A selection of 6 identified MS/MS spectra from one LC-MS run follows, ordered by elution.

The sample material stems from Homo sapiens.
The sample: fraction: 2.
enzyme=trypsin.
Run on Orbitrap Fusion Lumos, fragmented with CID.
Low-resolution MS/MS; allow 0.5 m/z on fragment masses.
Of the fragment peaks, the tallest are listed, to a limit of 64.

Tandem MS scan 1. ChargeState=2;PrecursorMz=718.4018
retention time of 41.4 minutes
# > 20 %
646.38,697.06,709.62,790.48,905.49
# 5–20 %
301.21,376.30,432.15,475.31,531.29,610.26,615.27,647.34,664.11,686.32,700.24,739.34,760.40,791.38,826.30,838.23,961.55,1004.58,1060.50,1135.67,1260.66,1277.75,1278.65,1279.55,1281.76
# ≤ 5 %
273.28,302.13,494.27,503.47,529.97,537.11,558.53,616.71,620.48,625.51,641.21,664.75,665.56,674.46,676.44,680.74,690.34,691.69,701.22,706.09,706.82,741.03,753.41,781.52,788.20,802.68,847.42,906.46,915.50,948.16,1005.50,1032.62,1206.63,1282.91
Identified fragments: 376.30 y1; 475.31 y2; 676.44 y4; 790.48 y6; 905.49 y7; 1004.58 y8; 1135.67 y9; 301.21 b1; 432.15 b2; 531.29 b3; 646.38 b4; 760.40 b6; 847.42 b7; 961.55 b8; 1060.50 b9; 686.32 b5-17; 273.28 a1; 709.62 prec-18^2; 647.34 b4 M+1; 791.38 y6 M+1; 906.46 y7 M+1; 1005.50 y8 M+1
Assignment: [TMT6plex]-AMVDGGSNVK[TMT6plex]
How sure: 99%
Not ruled out: none in contention
Bond coverage: 8 of 9; Measured neutral mass: 1434.789 Da; Termini: one end was not made by the enzyme; Residues the ladder does not order: none

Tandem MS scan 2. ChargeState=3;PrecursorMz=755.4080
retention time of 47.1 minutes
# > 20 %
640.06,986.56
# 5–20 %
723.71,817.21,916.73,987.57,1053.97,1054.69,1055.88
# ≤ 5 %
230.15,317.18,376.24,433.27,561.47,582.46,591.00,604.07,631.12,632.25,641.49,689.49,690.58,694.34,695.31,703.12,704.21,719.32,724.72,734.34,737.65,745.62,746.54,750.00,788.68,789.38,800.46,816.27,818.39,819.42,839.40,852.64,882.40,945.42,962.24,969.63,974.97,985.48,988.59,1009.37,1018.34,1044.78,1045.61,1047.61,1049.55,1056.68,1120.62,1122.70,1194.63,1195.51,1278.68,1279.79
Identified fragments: 433.27 y2; 561.47 y3; 689.49 y4; 986.56 y7; 817.21 y11^2; 974.97 y13^2; 1278.68 b7; 640.06 b7^2; 723.71 b9^2; 788.68 b10^2; 852.64 b11^2; 916.73 b12^2; 690.58 y4 M+1; 987.57 y7 M+1; 1279.79 b7 M+1
Assignment: [TMT6plex]-SWESSK[TMT6plex]DPAEQQGK[TMT6plex]
How sure: 99%
Not ruled out: none in contention
Bond coverage: 7 of 13; Measured neutral mass: 2263.202 Da; Termini: one end was not made by the enzyme; Residues the ladder does not order: W2-E3, S4-D7, P8-A9, G13-K14

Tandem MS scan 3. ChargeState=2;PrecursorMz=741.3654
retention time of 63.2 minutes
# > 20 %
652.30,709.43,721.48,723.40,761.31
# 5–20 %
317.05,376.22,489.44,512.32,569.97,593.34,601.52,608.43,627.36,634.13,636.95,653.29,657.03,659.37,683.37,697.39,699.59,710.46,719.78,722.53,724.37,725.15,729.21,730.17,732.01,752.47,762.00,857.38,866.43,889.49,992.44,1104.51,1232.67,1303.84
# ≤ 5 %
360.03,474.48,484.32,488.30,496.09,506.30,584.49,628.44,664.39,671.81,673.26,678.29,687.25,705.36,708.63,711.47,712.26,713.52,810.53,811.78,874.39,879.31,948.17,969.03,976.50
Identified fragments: 506.30 y4; 593.34 y5; 664.39 y6; 761.31 y7; 874.39 y8; 608.43 b4; 721.48 b5; 889.49 b7; 976.50 b8; 1104.51 b9; 1232.67 b10; 1303.84 b11; 488.30 y4-18; 857.38 y8-17; 376.22 a2; 722.53 b5 M+1
Assignment: [TMT6plex]-SSGFLPASQQAC[Carbamidomethyl]
How sure: 99%
Not ruled out: none in contention
Bond coverage: 8 of 11; Measured neutral mass: 1480.716 Da; Termini: one end was not made by the enzyme; Residues the ladder does not order: S1-F4

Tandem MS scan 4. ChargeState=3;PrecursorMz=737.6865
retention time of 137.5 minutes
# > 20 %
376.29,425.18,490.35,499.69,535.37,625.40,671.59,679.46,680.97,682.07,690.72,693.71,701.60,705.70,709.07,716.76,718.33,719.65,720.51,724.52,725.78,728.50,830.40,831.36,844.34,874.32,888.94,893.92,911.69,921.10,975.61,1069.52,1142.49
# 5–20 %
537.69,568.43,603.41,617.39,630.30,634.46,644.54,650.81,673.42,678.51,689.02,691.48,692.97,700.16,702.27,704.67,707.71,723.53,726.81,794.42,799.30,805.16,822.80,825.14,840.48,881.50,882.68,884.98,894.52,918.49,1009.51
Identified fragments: 425.18 y3; 831.36 y6; 1142.49 y9; 490.35 b2; 1069.52 b7; 634.46 b9^2; 690.72 b10^2; 844.34 b12^2; 893.92 b13^2; 975.61 b14^2; 682.07 b10-18^2; 884.98 b13-18^2; 625.40 a3 or b9-18^2
Assignment: [TMT6plex]-FLYGC[Carbamidomethyl]QAPTIC[Carbamidomethyl]FVYQD
How sure: 90%
Not ruled out: none in contention
Bond coverage: 7 of 15; Measured neutral mass: 2210.038 Da; Termini: one end was not made by the enzyme; Residues the ladder does not order: F1-L2, Y3-A7, P8-T9, C11-F12, Q15-D16

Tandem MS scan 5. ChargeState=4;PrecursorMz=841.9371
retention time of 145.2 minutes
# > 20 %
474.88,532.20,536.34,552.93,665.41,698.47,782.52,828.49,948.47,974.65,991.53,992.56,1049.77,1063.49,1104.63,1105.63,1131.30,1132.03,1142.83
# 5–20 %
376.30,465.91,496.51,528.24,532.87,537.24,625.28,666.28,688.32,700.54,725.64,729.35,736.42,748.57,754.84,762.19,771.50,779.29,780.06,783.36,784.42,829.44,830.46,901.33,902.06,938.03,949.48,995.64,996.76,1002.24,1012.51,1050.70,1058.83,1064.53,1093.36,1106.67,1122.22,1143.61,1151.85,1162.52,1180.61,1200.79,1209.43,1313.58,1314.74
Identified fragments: 376.30 y1; 536.34 y2; 665.41 y3; 736.42 y4; 948.47 y6; 474.88 y6^2; 1063.49 y7; 532.20 y7^2; 1162.52 y8; 625.28 y9^2; 782.52 y12^2; 974.65 y16^2; 1131.30 y19^2; 771.50 b5; 828.49 b6; 991.53 b7; 1104.63 b8; 1002.24 b17^2; 1058.83 b18^2; 1151.85 b20^2; 1209.43 b21^2; 1122.22 y19-18^2; 779.29 b13-18^2; 1049.77 b18-18^2; 1142.83 b20-18^2; 537.24 y2 M+1; 666.28 y3 M+1; 829.44 b6 M+1; 949.48 y6 M+1; 992.56 b7 M+1; 1064.53 y7 M+1; 1105.63 b8 M+1
Assignment: [TMT6plex]-AIEDIGYLPSEGTLLNSLSVDPDAEC[Carbamidomethyl]K[TMT6plex]
How sure: 99%
Not ruled out: none in contention
Bond coverage: 15 of 26; Measured neutral mass: 3363.719 Da; Termini: one end was not made by the enzyme; Residues the ladder does not order: A1-I5, P9-E11, G12-L15, N16-S17, P22-D23

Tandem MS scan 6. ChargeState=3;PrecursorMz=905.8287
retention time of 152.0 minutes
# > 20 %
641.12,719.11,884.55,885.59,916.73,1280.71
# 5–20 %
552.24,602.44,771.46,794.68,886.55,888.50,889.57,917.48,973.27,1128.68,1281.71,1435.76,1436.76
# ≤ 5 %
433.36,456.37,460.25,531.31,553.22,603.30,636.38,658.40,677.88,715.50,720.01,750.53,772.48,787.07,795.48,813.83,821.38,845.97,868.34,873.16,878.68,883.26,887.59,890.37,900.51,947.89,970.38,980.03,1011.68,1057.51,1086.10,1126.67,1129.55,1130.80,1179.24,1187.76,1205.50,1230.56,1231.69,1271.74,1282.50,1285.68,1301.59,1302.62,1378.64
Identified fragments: 460.25 y4; 531.31 y5; 602.44 y6; 715.50 y7; 900.51 y9; 1126.67 y11; 1280.71 y13; 641.12 y13^2; 719.11 y14^2; 794.68 y15^2; 916.73 y17^2; 456.37 b2; 658.40 b4; 771.46 b5; 884.55 b6; 1128.68 b8; 1435.76 b10; 1057.51 b17^2; 1179.24 b20^2; 603.30 y6 M+1; 772.48 b5 M+1; 885.59 b6 M+1; 1129.55 b8 M+1; 1281.71 y13 M+1
Assignment: [TMT6plex]-ILSDLLPFC[Trioxidation]RPGPEGQLAATALR
How sure: 85%
Not ruled out: none in contention
Bond coverage: 14 of 22; Measured neutral mass: 2714.464 Da; Residues the ladder does not order: I1-L2, S3-D4, P7-F8, P11-G12, P13-E14, G15-Q16, A21-R23